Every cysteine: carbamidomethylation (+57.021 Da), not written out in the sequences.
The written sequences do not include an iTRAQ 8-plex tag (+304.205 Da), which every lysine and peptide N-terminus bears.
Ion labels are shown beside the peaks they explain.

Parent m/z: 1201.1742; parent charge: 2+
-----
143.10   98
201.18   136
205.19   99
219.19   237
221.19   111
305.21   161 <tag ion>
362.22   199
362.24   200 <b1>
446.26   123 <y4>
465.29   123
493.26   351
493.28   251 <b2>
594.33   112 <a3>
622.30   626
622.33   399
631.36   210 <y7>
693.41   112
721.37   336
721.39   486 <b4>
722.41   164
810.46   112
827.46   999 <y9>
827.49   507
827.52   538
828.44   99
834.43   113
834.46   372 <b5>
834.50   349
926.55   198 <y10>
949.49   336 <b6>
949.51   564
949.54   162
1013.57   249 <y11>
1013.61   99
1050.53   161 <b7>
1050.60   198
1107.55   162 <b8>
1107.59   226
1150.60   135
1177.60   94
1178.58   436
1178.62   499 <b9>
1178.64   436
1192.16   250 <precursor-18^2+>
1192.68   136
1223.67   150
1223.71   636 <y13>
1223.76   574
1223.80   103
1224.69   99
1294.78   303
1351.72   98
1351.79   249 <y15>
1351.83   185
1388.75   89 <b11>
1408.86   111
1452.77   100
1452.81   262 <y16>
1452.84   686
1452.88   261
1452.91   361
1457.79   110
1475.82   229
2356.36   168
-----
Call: GMEVIDTGAPLSVPVGGATLGR
Assignment confidence: 99%
PTMs: only the fixed ones
Elemental formula: C97[13C]7H177N28[15N]O33S
Monoisotopic mass: 2400.2989 Da
Mass error: +14.5 ppm
Bonds covered: 13 of 21
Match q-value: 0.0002
Precursor neutral mass: 2400.334 Da
Residues the ladder does not order: E3-V4, P10-L11, P14-V15, G16-A18, T19-R22

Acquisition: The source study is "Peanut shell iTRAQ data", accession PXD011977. Sample species: Arachis hypogaea. Sample conditions: run type: fraction series; material: shell; extract: high-pH reversed-phase peptide fraction; itraq channels: mixed treatment conditions. Protease for the digest: trypsin. The instrument was TripleTOF 5600.